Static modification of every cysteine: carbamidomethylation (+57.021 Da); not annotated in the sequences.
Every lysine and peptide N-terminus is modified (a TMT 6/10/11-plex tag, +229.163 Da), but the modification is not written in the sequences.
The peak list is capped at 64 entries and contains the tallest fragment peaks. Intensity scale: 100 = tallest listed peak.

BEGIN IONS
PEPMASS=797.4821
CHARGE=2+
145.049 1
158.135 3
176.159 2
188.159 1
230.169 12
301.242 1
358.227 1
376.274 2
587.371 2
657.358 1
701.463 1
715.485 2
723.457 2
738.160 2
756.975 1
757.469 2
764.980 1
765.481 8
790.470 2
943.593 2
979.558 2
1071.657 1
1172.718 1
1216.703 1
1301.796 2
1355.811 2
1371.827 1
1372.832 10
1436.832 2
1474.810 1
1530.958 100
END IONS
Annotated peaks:
- 230.169: whole tag
- 765.481: precursor-CH4SO(2+)
- 376.274: y1
- 587.371: y3-CH4SO
- 715.485: b2
- 943.593: b4
- 358.227: b1
- 1071.657: b5
Likeliest peptide: QKVEQM[+15.9949]K
Conf.: fairly confident, 90%
Formula: C61[13C]12H127N14[15N]3O19S
Bonds covered: 5 of 6
Protein: Myosin motor domain-containing protein (NEMVEDRAFT_v1g60683, A7RUF8)
Neutral mass: 1592.950 Da

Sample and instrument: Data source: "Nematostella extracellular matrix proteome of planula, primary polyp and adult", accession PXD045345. The sample derives from Nematostella vectensis. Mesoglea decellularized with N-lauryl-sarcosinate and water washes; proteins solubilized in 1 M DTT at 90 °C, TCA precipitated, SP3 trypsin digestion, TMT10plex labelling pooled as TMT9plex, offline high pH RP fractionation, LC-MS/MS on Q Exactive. Recorded for this sample: material: decellularized mesoglea (extracellular matrix). Protease for the digest: trypsin. Instrument for these spectra: Q Exactive.